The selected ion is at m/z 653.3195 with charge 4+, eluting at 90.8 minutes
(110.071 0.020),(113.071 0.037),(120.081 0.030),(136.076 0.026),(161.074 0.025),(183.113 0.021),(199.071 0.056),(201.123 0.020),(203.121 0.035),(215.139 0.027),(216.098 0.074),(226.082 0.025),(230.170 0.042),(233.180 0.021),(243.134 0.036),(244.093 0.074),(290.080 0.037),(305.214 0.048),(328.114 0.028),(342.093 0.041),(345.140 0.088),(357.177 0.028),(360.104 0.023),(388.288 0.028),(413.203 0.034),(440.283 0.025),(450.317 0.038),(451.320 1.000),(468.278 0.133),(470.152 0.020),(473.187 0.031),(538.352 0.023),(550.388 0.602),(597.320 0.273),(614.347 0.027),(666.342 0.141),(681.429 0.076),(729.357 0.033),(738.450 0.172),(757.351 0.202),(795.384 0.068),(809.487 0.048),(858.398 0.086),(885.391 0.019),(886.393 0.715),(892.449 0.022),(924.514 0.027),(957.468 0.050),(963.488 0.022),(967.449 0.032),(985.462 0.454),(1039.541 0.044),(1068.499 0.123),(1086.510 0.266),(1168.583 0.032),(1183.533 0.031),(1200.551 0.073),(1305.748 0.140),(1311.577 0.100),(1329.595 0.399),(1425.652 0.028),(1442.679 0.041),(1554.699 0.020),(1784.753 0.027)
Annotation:
y(1) +K(+304.21)	451.320
y(2) +V	550.388
y(3) +M	681.429
y(4) +G	738.450
y(5) +A	809.487
y(6) +D	924.514
y(7) +D	1039.541
y(8) +E	1168.583
b(1) +(+304.21)-Y	468.278
b(2) +E	597.320
b(3) +C(+57.02)	757.351
b(4) +E	886.393
b(5) +V	985.462
b(6) +T	1086.510
b(7) +N	1200.551
b(8) +E	1329.595
b(9) +L	1442.679
b(5)-H2O	967.449
b(6)-H2O	1068.499
b(7)-NH3	1183.533
b(8)-H2O	1311.577
b(9)-NH3	1425.652
b(10)-NH3	1554.699
b(12)-NH3	1784.753
a(1)	440.283
a(3)	729.357
a(4)	858.398
a(5)	957.468
int(VT-H2O)	183.113
int(VT)	201.123
int(EL-CO)	215.139
int(TN)	216.098
int(NE-H2O)	226.082
int(EL)	243.134
int(NE)	244.093
int(EC(+57.02))	290.080
int(EDD-H2O)	342.093
int(TNE)	345.140
int(NEL)	357.177
int(EDD)	360.104
int(LEDD)	473.187
imm Y	136.076
tag ion	305.214
Interpretation: (+304.21)-YEC(+57.02)EVTNELEDDAGMVK(+304.21) (prob. 0.99)
PTMs: a TMTpro tag on the N-terminus, carbamidomethylation on C3 and a TMTpro tag on K17
Elemental formula: C98[13C]14H178N22[15N]4O40S2
Bonds covered: 16 of 16
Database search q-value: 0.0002
Protein match: Hyaluronan and proteoglycan link protein 4 (Hapln4, A0ABK0LGA2)
Protein positions: 251-267
Organism: Rattus norvegicus
Stretches of unproven order: none

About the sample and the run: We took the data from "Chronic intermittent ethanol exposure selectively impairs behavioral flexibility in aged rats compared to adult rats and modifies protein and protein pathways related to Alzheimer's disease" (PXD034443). Species: Rattus norvegicus. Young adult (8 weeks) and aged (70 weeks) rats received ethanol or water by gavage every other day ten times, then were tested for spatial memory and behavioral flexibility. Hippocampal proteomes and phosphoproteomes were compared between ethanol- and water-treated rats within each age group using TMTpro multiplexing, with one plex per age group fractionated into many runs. Conditions of this sample: material: hippocampus; time: young adult (8 weeks old at start); tmt mix: ethanol gavage and water gavage rats; fraction: 8. The digestion used trypsin. MS/MS acquired on Q Exactive HF.